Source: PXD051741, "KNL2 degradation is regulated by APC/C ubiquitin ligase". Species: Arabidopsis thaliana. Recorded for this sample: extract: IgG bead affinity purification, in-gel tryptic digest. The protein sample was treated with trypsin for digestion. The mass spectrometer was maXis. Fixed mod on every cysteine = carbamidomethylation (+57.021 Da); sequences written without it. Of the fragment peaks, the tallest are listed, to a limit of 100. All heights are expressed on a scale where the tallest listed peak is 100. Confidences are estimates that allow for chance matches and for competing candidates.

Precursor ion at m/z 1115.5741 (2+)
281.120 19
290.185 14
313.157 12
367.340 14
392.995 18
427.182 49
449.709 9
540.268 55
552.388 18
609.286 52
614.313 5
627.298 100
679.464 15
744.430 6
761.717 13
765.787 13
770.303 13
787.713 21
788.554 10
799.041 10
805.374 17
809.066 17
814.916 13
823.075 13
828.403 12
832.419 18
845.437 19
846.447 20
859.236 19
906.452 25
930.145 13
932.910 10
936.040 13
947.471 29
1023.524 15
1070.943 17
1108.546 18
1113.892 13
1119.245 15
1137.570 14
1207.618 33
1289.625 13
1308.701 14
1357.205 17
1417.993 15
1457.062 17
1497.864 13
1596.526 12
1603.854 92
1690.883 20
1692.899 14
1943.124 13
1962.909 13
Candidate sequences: {"[+26.0157]-VADDLSPSIVFIDEIDAVGTK": "low"}
Peak labels:
b6	627.298
y15	1603.854
b5	540.268
b6-18	609.286
b4	427.182
y11	1207.618
y9	947.471
b9-18	906.452
y16	1690.883
b10	1023.524